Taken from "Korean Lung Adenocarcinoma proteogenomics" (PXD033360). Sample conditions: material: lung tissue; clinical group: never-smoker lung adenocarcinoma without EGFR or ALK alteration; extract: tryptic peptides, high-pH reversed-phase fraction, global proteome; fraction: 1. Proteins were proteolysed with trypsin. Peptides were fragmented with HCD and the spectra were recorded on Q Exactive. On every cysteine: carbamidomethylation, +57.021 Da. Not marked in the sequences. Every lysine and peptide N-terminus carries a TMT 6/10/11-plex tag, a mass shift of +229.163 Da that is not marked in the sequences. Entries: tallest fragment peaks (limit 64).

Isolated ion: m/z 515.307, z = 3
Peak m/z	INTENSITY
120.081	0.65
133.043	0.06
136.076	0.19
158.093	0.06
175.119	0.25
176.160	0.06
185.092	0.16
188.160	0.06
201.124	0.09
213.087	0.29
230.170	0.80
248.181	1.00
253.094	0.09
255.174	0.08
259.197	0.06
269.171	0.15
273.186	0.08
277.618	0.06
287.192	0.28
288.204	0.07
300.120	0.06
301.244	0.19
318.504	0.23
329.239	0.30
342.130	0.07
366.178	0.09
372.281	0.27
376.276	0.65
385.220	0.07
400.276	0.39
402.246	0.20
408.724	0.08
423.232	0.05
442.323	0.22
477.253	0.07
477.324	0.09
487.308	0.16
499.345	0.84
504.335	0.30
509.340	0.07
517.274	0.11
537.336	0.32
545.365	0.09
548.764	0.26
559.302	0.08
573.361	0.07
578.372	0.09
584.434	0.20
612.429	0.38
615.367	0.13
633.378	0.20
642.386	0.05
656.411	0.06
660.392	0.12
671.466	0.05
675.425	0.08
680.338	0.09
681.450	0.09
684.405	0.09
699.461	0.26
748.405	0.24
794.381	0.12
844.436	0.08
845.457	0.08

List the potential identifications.
VLGISPDEQK 99%

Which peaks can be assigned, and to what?
230.170 whole tag; 300.120 int. SPD; 301.244 a1; 329.239 b1; 342.130 int. PDE; 376.276 y1; 423.232 y5²⁺; 442.323 b2; 487.308 y2-NH3; 499.345 b3; 504.335 y2; 584.434 a4; 612.429 b4; 615.367 y3-H2O; 633.378 y3; 671.466 a5; 681.450 b5-H2O; 699.461 b5; 748.405 y4; 845.457 y5

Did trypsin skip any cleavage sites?
The peptide contains none.

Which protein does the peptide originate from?
Unconventional myosin-XVIIIa (MYO18A, Q92614), residues 651 to 660.

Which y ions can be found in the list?
y1, y2, y3, y4 and y5.